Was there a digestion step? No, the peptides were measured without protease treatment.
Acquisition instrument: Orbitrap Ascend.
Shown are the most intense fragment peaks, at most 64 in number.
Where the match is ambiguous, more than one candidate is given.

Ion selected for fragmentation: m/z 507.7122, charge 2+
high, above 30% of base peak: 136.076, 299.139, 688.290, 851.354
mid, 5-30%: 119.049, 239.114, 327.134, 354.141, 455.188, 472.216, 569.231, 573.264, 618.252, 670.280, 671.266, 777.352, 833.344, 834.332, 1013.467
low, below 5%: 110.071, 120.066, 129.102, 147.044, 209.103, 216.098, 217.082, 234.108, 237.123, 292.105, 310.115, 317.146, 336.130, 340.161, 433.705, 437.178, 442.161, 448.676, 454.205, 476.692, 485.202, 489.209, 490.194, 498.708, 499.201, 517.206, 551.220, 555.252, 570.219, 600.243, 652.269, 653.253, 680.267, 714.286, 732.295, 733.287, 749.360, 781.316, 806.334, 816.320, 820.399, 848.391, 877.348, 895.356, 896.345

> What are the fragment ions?
m/z 120.066: y1 +T
m/z 234.108: y2 +N
m/z 472.216: y4 +HT
m/z 573.264: y5 +T
m/z 688.290: y6 +D
m/z 851.354: y7 +Y
m/z 327.134: b2 +YY
m/z 442.161: b3 +D
m/z 680.267: b5 +TH
m/z 781.316: b6 +T
m/z 895.356: b7 +N
m/z 216.098: y2-H2O
m/z 217.082: y2-NH3
m/z 317.146: y3-H2O
m/z 454.205: y4-H2O
m/z 455.188: y4-NH3
m/z 555.252: y5-H2O
m/z 670.280: y6-H2O
m/z 671.266: y6-NH3
m/z 833.344: y7-H2O
m/z 834.332: y7-NH3
m/z 877.348: b7-H2O
m/z 299.139: a2
m/z 652.269: a5
m/z 498.708: prec-H2O++
m/z 499.201: prec-NH3++
m/z 239.114: int(TH)
m/z 336.130: int(DTH-H2O)
m/z 340.161: int(THT)
m/z 354.141: int(DTH)
m/z 517.206: int(YDTH)
m/z 110.071: imm. H
m/z 136.076: imm. Y

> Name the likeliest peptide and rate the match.
1. YYDTHTNT (prob. 0.99)

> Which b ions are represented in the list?
b2, b3, b5, b6 and b7.

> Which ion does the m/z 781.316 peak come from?
Ion b6 is the peak at m/z 781.316: the first 6 residues (YYDTHT), charge 1+.

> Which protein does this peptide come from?
Solute carrier family 12 member 2 (SLC12A2, P55011), residues 200 to 207.